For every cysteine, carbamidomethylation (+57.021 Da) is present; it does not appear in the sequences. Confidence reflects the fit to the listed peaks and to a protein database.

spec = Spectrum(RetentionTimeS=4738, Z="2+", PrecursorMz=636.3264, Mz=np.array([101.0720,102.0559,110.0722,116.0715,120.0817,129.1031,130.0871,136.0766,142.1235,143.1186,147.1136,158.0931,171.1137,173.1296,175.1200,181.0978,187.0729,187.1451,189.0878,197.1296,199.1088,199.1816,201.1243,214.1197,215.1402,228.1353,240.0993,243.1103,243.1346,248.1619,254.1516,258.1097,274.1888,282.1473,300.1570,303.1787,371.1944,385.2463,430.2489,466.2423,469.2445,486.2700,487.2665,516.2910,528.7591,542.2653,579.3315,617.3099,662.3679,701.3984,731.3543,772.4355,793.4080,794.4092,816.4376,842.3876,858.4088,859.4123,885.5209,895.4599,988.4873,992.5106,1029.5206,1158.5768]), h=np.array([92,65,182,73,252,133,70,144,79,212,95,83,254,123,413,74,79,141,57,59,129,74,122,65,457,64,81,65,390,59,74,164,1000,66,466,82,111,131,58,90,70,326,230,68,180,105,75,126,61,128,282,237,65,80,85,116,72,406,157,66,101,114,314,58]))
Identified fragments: imm(Q) 101.0720 | imm(E) 102.0559 | internal GI-CO 143.1186 | y(1)-NH3 158.0931 | internal GI 171.1137 | y(1) 175.1200 | internal EG 187.0729 | a(2) 215.1402 | internal QN 243.1103 | b(2) 243.1346 | y(2) 274.1888 | b(3)-H2O 282.1473 | b(3) 300.1570 | y(4)-NH3 469.2445 | y(4) 486.2700 | y(5) 617.3099 | y(6) 731.3543 | y(7)-NH3 842.3876 | y(7) 859.4123 | y(9) 1029.5206
First choice: IEGIQNMPN(+0.98)VR
ID confidence: 0.99
Modified residues: deamidation on N9; Chemical formula: C53H90N16O18S; Monoisotopic mass: 1270.6340 Da; Precursor mass error: +3.4 ppm; Measured neutral mass: 1270.638 Da; Order not shown by the fragments: I1-E2, P8-N9

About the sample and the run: The sample was taken from Homo sapiens. Sample conditions: method: Q Exactive, LC-MS/MS. Proteins were proteolysed with trypsin. Fragmented using HCD.